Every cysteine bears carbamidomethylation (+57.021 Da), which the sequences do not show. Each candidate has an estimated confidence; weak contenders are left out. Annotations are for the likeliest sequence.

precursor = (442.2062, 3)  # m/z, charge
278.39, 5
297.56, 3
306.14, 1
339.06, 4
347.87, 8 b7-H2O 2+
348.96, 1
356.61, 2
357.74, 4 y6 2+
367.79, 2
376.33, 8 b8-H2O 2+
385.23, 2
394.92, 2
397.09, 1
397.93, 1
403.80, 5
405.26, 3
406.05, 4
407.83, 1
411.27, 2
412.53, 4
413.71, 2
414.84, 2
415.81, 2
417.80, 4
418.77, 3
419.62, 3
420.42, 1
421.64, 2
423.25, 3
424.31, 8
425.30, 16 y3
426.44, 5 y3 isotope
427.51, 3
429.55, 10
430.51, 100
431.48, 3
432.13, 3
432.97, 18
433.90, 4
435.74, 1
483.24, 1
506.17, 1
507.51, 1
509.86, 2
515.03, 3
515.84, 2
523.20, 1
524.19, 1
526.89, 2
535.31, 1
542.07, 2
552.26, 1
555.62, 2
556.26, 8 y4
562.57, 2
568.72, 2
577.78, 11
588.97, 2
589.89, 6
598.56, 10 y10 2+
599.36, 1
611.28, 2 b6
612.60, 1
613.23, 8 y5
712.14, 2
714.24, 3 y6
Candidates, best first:
#1 GACHGQTGMFPR[+6.0201] 99%
Formula: C48[13C]6H83N19O16S2; Explained intensity: 22%; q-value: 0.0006; From protein: Growth factor receptor-bound protein 2 (Grb2, Q60631); Protein positions: 196-207; Species: Mus musculus; Measured neutral mass: 1323.597 Da; Order not shown by the fragments: G1-A2, C3-Q6, F10-R12

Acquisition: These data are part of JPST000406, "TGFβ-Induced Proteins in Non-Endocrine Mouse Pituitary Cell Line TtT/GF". Taxonomy: Mus musculus. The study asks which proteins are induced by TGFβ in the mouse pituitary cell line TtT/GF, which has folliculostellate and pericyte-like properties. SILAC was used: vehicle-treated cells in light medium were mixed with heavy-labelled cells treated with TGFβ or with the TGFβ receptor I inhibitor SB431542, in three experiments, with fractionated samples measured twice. The sample: strain: TtT/GF; material: cultured cells; silac mix: vehicle (light) and SB431542 TGFβ receptor I inhibitor (heavy); fraction: fraction 24. Enzyme used for proteolysis: trypsin. The spectra were recorded on LTQ Orbitrap. MS2 resolution: low (0.5 m/z tolerance).